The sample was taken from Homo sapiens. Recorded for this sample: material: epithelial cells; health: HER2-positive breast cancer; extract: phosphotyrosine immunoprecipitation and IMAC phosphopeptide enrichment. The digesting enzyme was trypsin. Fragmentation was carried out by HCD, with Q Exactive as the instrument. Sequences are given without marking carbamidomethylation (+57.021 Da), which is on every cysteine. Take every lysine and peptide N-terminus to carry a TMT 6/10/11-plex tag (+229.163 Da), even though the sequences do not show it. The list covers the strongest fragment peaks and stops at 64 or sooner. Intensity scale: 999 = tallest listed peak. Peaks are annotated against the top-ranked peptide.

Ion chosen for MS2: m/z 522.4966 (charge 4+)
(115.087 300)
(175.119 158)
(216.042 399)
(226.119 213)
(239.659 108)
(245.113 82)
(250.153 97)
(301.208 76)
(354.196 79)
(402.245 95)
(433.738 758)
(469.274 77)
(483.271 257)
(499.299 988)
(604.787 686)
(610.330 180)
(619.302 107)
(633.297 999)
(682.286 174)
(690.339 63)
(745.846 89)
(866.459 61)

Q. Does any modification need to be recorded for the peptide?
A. Yes. To be listed: phosphorylation on S3 and phosphorylation on Y8.

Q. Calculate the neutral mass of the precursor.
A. From (m/z − 1.00728) × 4 we get 2085.957 Da.

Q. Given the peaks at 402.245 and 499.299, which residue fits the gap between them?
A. The match is proline (P): gap 97.054, residue mass 97.053.

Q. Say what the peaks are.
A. 633.30 b9-H3PO4²⁺, 499.30 y4, 433.74 b6-H3PO4²⁺, 604.79 b8-H3PO4²⁺, 216.04 Imm-Y(ph), 483.27 b7-H3PO4²⁺, 226.12 PQ internal, 610.33 y5-NH3, 682.29 b9²⁺, 175.12 y1, 250.15 y4²⁺, 402.25 y3, 745.85 b11-H3PO4²⁺, 354.20 y6-NH3²⁺, 301.21 b1

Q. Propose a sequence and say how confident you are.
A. APS[+79.9663]RQDVY[+79.9663]GPQPQVR
Probability: 99%

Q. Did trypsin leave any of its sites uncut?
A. 1, on the C-terminal side of R4.

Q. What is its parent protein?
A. Catenin delta-1 (CTNND1, O60716), residues 250 to 264.

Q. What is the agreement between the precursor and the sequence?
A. Theoretical m/z 522.4973; mass error -1.3 ppm.